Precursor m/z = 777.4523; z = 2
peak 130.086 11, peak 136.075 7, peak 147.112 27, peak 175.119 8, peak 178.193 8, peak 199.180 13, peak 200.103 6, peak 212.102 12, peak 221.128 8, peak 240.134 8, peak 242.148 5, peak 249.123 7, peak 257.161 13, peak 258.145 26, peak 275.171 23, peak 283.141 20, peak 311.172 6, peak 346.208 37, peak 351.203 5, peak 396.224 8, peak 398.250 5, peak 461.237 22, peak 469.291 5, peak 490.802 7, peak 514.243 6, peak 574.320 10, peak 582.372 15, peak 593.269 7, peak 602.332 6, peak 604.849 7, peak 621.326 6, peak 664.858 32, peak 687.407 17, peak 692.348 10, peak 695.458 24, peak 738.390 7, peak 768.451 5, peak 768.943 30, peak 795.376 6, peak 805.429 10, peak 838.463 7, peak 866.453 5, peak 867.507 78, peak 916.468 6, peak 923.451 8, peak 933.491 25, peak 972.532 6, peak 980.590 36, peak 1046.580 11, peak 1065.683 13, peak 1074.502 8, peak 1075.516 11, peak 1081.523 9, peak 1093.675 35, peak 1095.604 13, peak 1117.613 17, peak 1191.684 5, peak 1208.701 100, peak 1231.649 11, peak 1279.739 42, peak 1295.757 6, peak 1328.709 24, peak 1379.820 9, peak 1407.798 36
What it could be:
- RLQALLGDLLDAQK (high)
Modified residues: none; Calculated mass: 1552.8937 Da; Error: -2.3 ppm; Protein's organism: Homo sapiens; Order taken from the database: R1-Q3, G7-D8
Peaks accounted for: 1208.701 -> b11, 867.507 -> b8, 1279.739 -> b12, 346.208 -> y3, 980.590 -> b9, 1407.798 -> b13, 1093.675 -> b10, 768.943 -> p-NH3^2, 147.112 -> y1, 258.145 -> y2-NH3, 695.458 -> b6, 275.171 -> y2, 461.237 -> y4, 687.407 -> y6, 582.372 -> b5, 257.161 -> y2-H2O, 1065.683 -> a10, 130.086 -> y1-NH3, 574.320 -> y5, 490.802 -> b9^2, 604.849 -> b11^2, 200.103 -> internal-QA, 972.532 -> y9, 469.291 -> b4, 1191.684 -> b11-NH3, 768.451 -> p-H2O^2, 398.250 -> b3, 242.148 -> internal-LQ

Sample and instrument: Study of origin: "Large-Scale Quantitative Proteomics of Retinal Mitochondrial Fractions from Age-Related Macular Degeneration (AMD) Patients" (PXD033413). In terms of species, the sample is from Homo sapiens. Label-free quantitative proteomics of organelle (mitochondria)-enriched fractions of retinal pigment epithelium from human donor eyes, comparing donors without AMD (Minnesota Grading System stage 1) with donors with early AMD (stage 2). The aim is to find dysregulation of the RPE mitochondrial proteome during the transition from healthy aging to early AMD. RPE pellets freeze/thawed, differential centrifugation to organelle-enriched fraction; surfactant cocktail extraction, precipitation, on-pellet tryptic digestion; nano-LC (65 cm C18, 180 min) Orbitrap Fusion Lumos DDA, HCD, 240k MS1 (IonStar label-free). Digest: trypsin. MS used: Orbitrap Fusion Lumos.